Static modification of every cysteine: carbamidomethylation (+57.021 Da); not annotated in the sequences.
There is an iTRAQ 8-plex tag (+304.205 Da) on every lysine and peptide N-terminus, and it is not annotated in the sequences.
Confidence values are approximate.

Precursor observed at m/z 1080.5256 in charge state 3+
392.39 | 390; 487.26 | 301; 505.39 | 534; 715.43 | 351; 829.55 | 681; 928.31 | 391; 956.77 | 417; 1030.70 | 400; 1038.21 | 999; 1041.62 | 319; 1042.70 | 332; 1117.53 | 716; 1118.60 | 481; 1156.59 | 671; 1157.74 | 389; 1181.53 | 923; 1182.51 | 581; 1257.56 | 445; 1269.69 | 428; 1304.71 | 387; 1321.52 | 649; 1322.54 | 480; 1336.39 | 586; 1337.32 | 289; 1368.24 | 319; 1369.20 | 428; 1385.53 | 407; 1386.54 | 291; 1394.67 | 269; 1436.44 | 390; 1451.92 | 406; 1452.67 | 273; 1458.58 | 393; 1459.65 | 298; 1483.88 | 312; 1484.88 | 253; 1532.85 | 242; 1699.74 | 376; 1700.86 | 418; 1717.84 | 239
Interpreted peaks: y10+ = 1181.53, y12+ +GM[Oxidation] = 1385.53, y18++ = 1042.70, y24++ = 1368.24, b1+ +S = 392.39, b2+ +L = 505.39, b4+ +PI = 715.43, b5+ +N = 829.55, b7+ +PD = 1041.62, b8+ +D = 1156.59, b9+ +L = 1269.69, b13+ = 1717.84, b14++ +H = 928.31, b15++ +G = 956.77, b21++ = 1304.71, b22++ +E = 1369.20, b24++ +ND = 1483.88, y10+ isotope = 1182.51, y12+ isotope = 1386.54
Match: SLPINPDDLYVSVHGM[Oxidation]PFSAM[Oxidation]ENDVR (high, 99%)
Modifications: oxidation on M16 and oxidation on M21; Elemental formula: C134[13C]7H219N36[15N]O46S2; Theoretical neutral mass: 3238.5582 Da; Intensity explained: 48%; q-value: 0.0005; From protein: RNA-binding protein 12 (Rbm12, A0A9K3Y8G9); Protein positions: 296-321; Order not shown by the fragments: P3-I4, P6-D7, Y10-V13, P17-M21, N23-D24, V25-R26

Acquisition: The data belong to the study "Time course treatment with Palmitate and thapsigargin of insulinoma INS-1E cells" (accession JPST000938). This one is from Rattus rattus. Sample details: material: INS-1E insulinoma cells; strain: INS-1E. Enzymatic digestion was performed using trypsin. The fragmentation method was CID, and the measurements were made on LTQ Orbitrap Velos. The fragment scans are low resolution (about ±0.5 m/z).